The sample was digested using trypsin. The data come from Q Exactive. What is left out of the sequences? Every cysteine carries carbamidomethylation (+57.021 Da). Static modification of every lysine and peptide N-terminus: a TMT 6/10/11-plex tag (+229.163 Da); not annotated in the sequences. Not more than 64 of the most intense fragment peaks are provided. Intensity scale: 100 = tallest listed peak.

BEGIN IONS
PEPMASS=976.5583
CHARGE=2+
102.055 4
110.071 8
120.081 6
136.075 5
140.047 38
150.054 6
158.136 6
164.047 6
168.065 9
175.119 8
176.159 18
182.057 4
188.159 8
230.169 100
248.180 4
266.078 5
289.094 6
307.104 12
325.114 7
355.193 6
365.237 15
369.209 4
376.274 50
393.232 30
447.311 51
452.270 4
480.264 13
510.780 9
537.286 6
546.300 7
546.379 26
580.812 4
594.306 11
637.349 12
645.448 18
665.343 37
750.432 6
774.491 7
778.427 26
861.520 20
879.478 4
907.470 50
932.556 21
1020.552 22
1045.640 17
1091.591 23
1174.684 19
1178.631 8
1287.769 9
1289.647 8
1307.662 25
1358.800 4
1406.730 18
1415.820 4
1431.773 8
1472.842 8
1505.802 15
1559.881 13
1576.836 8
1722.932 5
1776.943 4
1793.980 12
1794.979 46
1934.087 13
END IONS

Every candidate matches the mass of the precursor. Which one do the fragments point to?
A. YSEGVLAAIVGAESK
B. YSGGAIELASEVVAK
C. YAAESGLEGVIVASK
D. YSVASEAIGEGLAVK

B, peptide YSGGAIELASEVVAK. Matched b and y ions stand at 8 for A, 28 for B, 4 for C and 8 for D.

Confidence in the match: near certain, 99%
What each peak is:
imm(E) 102.055
imm(Y) 136.075
cleaved tag 230.169
a1 365.237
y1 376.274
b1 393.232
y2 447.311
a2 452.270
b2 480.264
b3 537.286
y3 546.379
b4 594.306
a5 637.349
y4 645.448
b5 665.343
a6 750.432
y5 774.491
b6 778.427
y6 861.520
a7 879.478
b7 907.470
y7 932.556
b8 1020.552
y8 1045.640
b9 1091.591
y9 1174.684
b10 1178.631
y10 1287.769
b11-H2O 1289.647
b11 1307.662
y11 1358.800
b12 1406.730
y12 1415.820
y13 1472.842
b13 1505.802
y14 1559.881
b14 1576.836